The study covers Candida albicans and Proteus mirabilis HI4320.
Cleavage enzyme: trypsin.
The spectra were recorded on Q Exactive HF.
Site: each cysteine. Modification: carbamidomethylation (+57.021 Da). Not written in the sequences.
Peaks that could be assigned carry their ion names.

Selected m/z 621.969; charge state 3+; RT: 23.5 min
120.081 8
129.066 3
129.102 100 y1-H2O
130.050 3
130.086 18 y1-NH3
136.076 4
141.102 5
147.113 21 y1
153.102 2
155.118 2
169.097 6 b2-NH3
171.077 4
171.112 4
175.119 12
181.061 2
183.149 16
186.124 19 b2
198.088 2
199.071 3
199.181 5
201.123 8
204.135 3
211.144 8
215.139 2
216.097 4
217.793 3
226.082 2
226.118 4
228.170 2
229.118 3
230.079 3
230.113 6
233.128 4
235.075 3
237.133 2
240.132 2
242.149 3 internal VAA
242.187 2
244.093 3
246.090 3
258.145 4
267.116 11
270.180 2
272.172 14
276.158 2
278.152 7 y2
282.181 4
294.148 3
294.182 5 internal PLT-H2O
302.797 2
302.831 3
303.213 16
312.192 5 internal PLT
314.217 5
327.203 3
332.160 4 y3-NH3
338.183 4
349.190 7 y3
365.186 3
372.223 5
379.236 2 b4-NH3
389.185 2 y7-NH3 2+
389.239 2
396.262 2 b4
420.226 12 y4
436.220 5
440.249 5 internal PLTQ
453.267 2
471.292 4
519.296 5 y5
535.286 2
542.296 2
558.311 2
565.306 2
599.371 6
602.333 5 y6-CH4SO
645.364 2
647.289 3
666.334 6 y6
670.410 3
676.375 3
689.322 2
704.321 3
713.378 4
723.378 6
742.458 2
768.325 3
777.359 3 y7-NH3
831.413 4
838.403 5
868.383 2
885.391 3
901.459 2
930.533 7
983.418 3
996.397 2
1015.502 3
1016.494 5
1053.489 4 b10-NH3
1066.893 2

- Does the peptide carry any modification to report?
  Yes, the following: oxidation on M12.

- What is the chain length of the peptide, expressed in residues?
  Number of residues: 17.

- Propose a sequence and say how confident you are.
  GKPLTQSENDQM[+15.9949]VAAMK
Match probability: 0.95

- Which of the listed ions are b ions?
  b2 and b4.

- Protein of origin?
  Outer membrane protein assembly factor BamC (nlpB, B4EY77, Proteus mirabilis), residues 324 to 340.

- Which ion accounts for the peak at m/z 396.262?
  The annotation at m/z 396.262 is b4, which stands for the first 4 residues (GKPL), charge 1+.